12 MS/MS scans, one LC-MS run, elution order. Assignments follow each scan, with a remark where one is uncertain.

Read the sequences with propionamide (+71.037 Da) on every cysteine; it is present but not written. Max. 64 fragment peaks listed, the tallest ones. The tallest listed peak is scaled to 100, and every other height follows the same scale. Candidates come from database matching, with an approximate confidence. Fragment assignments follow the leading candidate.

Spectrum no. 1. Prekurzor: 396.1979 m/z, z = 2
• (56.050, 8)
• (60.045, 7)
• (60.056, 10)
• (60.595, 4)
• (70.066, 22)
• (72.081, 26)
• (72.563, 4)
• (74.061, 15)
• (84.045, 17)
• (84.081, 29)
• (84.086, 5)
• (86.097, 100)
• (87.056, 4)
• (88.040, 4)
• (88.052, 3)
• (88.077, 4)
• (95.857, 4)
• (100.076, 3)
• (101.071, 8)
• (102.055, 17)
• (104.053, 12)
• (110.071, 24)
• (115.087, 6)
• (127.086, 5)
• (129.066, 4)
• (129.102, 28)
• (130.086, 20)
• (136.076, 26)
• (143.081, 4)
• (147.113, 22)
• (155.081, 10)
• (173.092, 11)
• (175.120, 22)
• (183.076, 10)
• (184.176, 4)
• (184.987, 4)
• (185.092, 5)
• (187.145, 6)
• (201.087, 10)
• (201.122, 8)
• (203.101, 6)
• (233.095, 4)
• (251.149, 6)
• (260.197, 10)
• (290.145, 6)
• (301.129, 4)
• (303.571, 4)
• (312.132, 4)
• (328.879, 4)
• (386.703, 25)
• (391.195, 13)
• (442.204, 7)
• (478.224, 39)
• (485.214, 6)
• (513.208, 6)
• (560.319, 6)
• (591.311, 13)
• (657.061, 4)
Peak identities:
ion	m/z
y1 +R	175.120
y2 +D	290.145
y3 +T	391.195
y4 +S	478.224
y5 +L	591.311
b2 +EA	201.087
b2-H2O	183.076
a1	102.055
a2	173.092
imm(S)	60.045
imm(T)	74.061
imm(E-H2O)	84.045
imm(L/I)	86.097
imm(D)	88.040
Hits:
  EALSTDR (98%)
Chemical formula: C31H54N10O14
Intensity explained: 41%
Backbone bonds with an ion: 5 of 6
Protein: Protein kinase C delta type (PRKCD, A0A3Q1MRR6)
Residues: 34-40

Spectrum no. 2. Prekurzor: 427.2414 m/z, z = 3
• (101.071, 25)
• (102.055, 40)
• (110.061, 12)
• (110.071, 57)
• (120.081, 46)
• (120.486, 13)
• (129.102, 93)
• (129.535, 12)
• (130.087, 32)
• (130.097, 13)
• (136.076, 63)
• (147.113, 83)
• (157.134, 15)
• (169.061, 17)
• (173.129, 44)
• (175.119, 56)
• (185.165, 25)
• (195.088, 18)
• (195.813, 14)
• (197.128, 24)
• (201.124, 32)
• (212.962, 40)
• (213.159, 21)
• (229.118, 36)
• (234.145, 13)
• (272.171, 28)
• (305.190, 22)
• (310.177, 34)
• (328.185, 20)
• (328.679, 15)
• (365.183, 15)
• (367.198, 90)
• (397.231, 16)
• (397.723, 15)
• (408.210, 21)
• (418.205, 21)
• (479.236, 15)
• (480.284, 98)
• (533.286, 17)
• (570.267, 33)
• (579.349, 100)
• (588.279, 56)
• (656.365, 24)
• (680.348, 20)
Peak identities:
ion	m/z
y1 +K	147.113
y2 +Y	310.177
y3 +G	367.198
y4 +I	480.284
y5 +V	579.349
b5	588.279
y1-H2O	129.102
y1-NH3	130.087
b5-H2O	570.267
imm(Y)	136.076
Hits:
  M[Oxidation]KPNTLVIGYK (99%)
Chemical formula: C58H98N14O16S
Intensity explained: 45%
Backbone bonds with an ion: 6 of 10
Protein: Solute carrier family 12 member 1 (SLC12A1, A0AAA9RWL3)
Residues: 772-782

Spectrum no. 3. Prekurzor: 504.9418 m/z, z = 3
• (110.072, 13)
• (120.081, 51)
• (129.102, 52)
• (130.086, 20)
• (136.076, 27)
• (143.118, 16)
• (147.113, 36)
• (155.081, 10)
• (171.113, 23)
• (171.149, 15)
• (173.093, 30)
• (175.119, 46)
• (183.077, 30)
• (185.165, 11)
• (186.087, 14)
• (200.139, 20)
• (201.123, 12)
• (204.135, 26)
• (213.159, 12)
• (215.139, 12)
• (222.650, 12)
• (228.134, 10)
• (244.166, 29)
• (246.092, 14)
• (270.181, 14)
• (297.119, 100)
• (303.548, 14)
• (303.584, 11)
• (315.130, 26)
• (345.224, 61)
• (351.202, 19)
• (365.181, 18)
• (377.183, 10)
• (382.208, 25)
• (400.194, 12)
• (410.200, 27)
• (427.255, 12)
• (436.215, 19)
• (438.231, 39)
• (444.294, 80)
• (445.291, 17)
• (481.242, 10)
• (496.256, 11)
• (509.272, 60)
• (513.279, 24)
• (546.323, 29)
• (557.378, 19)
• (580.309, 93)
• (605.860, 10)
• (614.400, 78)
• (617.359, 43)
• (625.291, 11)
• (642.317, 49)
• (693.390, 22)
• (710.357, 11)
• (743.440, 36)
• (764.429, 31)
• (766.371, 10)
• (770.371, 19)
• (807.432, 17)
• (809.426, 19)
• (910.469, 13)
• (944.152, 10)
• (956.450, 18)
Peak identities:
ion	m/z
y1 +R	175.119
y3 +AV	345.224
y4 +V	444.294
y4 2+	222.650
y5 +L	557.378
y6 +G	614.400
y7 +E	743.440
b3 +QRD	400.194
b4 +L	513.279
b5 +E	642.317
b6 +Q	770.371
b8 +EG	956.450
b4-NH3	496.256
b5-NH3	625.291
b6-NH3 2+	377.183
internal GLV	270.181
Hits:
  QRDLEQEGLVAVR (99%)
Chemical formula: C63H109N21O22
Intensity explained: 30%
Backbone bonds with an ion: 9 of 12
Protein: Secernin-2 (SCRN2, F1N3R0)
Residues: 378-390
Probable co-eluting peptide: EANLAASFGK (2+, m/z 504.26): y1 147.113, y2 204.135, b3 315.130, y3 351.202, y5 509.272, y6 580.309, y7 693.390, y8 807.432

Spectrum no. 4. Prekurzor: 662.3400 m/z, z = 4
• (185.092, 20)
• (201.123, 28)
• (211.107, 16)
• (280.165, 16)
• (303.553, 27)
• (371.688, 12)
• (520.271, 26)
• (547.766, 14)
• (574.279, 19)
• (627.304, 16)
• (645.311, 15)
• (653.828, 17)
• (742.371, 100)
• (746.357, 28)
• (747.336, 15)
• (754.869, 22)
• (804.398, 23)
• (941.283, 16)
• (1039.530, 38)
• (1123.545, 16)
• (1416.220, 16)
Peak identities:
ion	m/z
y6	574.279
y7 +A	645.311
y8 +P	742.371
y8 2+	371.688
y11 +PSL	1039.530
y11 2+	520.271
b11 2+	627.304
b14 2+ +PSA	754.869
b15 2+ +V	804.398
b14-NH3 2+	746.357
internal PS	185.092
internal SL	201.123
Hits:
  QDEKDKPQANVPSAVPSLPAGSGPEK (60%)
  something unlisted (40%)

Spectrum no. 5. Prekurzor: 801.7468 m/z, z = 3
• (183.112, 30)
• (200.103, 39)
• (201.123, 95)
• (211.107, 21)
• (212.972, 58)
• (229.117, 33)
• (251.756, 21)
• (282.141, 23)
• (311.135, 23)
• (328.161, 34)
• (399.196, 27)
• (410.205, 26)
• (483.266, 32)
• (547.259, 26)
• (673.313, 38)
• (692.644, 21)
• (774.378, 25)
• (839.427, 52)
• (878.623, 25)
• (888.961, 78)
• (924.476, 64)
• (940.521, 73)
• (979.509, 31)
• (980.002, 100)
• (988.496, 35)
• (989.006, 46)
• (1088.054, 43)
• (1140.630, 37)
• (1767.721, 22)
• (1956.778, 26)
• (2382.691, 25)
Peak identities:
ion	m/z
y5	483.266
y10	940.521
y12 +TV	1140.630
y17 2+	839.427
y18 2+ +V	888.961
y19 2+ +A	924.476
y22 2+ +AQQ	1088.054
b2 +EV	229.117
y20-H2O 2+	979.509
y20-NH3 2+	980.002
b2-H2O	211.107
b3-H2O	282.141
b4-H2O	410.205
a2	201.123
internal AQ	200.103
internal AQQ	328.161
internal AQQA	399.196
Hits:
  EVAQQAVDADVHTVGVSTLAAGHK (90%)
Chemical formula: C102H167N31O36
Intensity explained: 66%
Backbone bonds with an ion: 7 of 23
Protein: Methylmalonyl-CoA mutase, mitochondrial (MMUT, Q9GK13)
Residues: 656-679

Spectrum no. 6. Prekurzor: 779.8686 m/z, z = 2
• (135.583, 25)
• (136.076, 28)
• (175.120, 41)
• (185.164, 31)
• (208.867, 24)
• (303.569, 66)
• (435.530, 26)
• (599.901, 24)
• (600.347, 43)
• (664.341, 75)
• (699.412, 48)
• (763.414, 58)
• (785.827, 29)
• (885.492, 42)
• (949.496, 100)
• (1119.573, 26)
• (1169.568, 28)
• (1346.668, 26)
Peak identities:
ion	m/z
y1 +R	175.120
y6	664.341
y7 +V	763.414
y8 +W	949.496
y10 +GY	1169.568
y6-CH4SO	600.347
y7-CH4SO	699.412
y8-CH4SO	885.492
imm(Y)	136.076
Hits:
  ASSSGGYWVSM[Oxidation]AAIR (90%)
Chemical formula: C67H103N19O22S
Intensity explained: 62%
Backbone bonds with an ion: 5 of 14
Protein: Adipocyte plasma membrane-associated protein (APMAP, Q3T0E5)
Residues: 309-323

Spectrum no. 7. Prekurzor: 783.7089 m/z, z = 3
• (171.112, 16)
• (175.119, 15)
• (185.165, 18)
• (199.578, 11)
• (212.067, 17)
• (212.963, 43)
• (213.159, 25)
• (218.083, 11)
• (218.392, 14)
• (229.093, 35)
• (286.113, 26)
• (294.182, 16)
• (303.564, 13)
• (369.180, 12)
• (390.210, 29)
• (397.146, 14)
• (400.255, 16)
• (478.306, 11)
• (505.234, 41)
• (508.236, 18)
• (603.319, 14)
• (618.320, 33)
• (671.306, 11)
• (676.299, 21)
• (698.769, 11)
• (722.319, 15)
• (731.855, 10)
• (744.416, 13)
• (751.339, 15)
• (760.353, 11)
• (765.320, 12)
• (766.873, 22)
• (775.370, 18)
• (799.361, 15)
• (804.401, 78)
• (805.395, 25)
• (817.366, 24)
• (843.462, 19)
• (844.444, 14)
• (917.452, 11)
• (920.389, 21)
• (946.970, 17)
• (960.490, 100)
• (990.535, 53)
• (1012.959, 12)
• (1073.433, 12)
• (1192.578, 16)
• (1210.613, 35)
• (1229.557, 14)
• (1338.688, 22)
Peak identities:
ion	m/z
y1 +R	175.119
y4 +AGS	390.210
y5 +D	505.234
y6 +I	618.320
y7 +W	804.401
y9 +GV	960.490
y14 2+	766.873
b2 +VA	171.112
b8	817.366
b4-H2O	369.180
b7-H2O	671.306
b8-H2O	799.361
Hits:
  VASEQSSQPTCTVGVWIDAGSR (90%)
Chemical formula: C98H157N29O36S
Intensity explained: 36%
Backbone bonds with an ion: 8 of 21
Protein: Cytochrome b-c1 complex subunit 1, mitochondrial (UQCRC1, P31800)
Residues: 59-80

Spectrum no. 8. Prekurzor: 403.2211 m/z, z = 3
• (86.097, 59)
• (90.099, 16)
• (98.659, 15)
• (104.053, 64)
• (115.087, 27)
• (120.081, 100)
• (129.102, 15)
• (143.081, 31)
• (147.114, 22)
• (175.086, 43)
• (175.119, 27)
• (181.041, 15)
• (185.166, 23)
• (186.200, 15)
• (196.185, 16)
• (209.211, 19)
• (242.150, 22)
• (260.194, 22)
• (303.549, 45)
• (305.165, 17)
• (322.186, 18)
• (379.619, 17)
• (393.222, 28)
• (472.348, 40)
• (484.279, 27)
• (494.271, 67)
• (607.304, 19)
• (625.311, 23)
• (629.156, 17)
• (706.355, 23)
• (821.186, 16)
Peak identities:
ion	m/z
y1 +R	175.119
y2 +F	322.186
y3 +A	393.222
y4 +T	494.271
y5 +M	625.311
b2 +AA	143.081
b3 +V	242.150
b5 +LE	484.279
y2-NH3	305.165
y5-H2O	607.304
a2	115.087
imm(L/I)	86.097
imm(M)	104.053
imm(F)	120.081
Hits:
  AAVLEVMTAFR (99%)
Chemical formula: C54H90N14O15S
Intensity explained: 58%
Backbone bonds with an ion: 8 of 10
Protein: Delta-aminolevulinic acid dehydratase (ALAD, Q58DK5)
Residues: 298-308

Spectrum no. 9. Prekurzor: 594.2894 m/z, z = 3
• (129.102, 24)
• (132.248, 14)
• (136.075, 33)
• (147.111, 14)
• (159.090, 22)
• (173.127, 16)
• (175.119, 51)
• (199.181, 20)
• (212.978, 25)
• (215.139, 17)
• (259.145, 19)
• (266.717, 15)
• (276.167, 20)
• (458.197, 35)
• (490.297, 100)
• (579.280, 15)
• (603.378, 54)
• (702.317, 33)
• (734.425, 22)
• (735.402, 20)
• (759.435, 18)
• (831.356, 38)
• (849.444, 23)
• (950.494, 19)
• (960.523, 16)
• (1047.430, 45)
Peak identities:
ion	m/z
y1 +R	175.119
y2 +T	276.167
y4 +TL	490.297
y5 +L	603.378
y6 +M	734.425
y7 +D	849.444
y8 +T	950.494
b4	458.197
b6 +PF	702.317
b7 +E	831.356
b9 +TD	1047.430
internal LT	215.139
Hits:
  [Acetyl]-GDRSPFETDMLTLTR (99%)
Chemical formula: C75H121N21O27S
Intensity explained: 63%
Backbone bonds with an ion: 9 of 14
Protein: Fructose-1,6-bisphosphatase isozyme 2 (FBP2, Q2KJJ9)
Residues: 2-16

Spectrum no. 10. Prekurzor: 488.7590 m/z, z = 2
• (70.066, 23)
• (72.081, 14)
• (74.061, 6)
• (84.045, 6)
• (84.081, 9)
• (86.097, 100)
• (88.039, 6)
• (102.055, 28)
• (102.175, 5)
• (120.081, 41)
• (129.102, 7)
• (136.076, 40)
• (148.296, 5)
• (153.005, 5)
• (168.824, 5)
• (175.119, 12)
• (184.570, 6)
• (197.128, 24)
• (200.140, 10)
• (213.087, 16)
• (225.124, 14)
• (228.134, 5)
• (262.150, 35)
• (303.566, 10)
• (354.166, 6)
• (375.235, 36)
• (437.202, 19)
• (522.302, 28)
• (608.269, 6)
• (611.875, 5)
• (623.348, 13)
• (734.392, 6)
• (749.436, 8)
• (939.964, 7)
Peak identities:
ion	m/z
y1 +R	175.119
y2 +S	262.150
y3 +L	375.235
y4 +F	522.302
y5 +T	623.348
b2 +[Gln->pyro-Glu]-QL	225.124
b3 +E	354.166
b4-H2O	437.202
a1	84.045
a2	197.128
imm(T)	74.061
imm(L/I)	86.097
imm(E)	102.055
imm(F)	120.081
Hits:
  [Gln->pyro-Glu]-QLETFLSR (99%)
Chemical formula: C44H69N11O14
Intensity explained: 65%
Backbone bonds with an ion: 6 of 7
Protein: Inositol polyphosphate 1-phosphatase (INPP1, P21327)
Residues: 381-388

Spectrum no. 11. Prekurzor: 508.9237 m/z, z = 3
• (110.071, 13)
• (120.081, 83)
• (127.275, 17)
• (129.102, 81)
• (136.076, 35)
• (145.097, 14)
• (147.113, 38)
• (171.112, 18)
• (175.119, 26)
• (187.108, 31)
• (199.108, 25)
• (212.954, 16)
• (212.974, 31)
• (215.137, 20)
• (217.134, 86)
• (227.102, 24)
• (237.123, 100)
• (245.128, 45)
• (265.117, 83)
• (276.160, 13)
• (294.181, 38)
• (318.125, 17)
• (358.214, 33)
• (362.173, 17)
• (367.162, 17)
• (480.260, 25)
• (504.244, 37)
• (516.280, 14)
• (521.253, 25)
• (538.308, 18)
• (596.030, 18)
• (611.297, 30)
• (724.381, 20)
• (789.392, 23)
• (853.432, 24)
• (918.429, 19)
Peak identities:
ion	m/z
y1 +K	147.113
y2 +F	294.181
y3 +W	480.260
y4 +M	611.297
y5 +I	724.381
y6 +E	853.432
b5	504.244
y1-H2O	129.102
imm(F)	120.081
Hits:
  FGIADPAEIMWFK (99%)
Chemical formula: C74H105N15O18S
Intensity explained: 32%
Backbone bonds with an ion: 7 of 12
Protein: Peroxisomal acyl-coenzyme A oxidase 1 (ACOX1, Q3SZP5)
Residues: 77-89

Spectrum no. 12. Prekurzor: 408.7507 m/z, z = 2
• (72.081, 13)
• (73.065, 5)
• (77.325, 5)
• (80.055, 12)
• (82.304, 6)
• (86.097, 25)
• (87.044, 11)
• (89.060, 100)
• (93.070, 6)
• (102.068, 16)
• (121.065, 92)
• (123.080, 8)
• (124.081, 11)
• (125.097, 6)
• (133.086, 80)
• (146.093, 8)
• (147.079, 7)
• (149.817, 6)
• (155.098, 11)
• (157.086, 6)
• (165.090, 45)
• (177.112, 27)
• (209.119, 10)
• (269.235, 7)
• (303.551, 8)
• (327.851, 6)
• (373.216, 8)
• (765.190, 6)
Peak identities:
ion	m/z
y3 +TPR	373.216
imm(L/I)	86.097
Hits:
  KTLTTPR (60%)
  something unlisted (40%)

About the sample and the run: The biological material was derived from Bos taurus. Experimental condition: strain: German Holstein; material: kidney cortex and medulla; medium: total mixed ration, 15% crude protein. Digest: trypsin. For these measurements the instrument was Q Exactive HF.